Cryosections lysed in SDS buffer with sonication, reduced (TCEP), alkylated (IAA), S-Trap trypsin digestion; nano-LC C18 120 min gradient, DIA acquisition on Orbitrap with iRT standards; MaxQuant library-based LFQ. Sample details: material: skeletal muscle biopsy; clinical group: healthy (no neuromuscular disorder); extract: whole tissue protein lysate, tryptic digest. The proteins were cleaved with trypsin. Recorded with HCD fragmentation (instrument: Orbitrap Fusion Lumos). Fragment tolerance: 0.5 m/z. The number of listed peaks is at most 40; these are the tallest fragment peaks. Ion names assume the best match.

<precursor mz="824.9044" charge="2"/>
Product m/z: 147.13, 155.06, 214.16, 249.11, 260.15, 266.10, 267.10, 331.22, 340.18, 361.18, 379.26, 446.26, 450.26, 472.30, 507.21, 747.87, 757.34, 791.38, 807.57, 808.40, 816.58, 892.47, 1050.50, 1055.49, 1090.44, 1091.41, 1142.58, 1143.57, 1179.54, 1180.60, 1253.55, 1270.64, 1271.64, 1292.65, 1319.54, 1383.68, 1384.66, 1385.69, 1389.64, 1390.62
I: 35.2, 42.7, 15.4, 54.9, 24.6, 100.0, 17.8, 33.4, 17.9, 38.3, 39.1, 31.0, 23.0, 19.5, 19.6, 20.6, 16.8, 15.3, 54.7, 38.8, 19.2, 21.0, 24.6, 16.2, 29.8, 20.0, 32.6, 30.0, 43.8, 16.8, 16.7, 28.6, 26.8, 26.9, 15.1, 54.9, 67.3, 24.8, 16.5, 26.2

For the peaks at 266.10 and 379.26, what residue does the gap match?
The observed gap, 113.16, agrees with the residue mass of leucine or isoleucine (L/I), 113.08.

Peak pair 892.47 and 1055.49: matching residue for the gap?
The peaks are 163.02 apart, matching tyrosine (Y) with residue mass 163.06.

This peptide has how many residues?
Length: 14 residues.

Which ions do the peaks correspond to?
mz,ion
266.10,b2
249.11,b2-NH3
1383.68,y12
379.26,b3
361.18,b3-H2O
147.13,y1
331.22,y3
1142.58,y10
446.26,y4
1090.44,b9
1270.64,y11
1271.64,y11 isotope
260.15,y2
892.47,y8
1091.41,b9 isotope
507.21,b4
757.34,b6
1253.55,y11-NH3
1389.64,b12
1055.49,y9
791.38,y7

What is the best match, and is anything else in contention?
HQIQSYTCEIDALK
Confidence in the match: 99%

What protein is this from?
Desmin (DES, P17661), residues 326 to 339.

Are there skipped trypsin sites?
Missed sites: 0.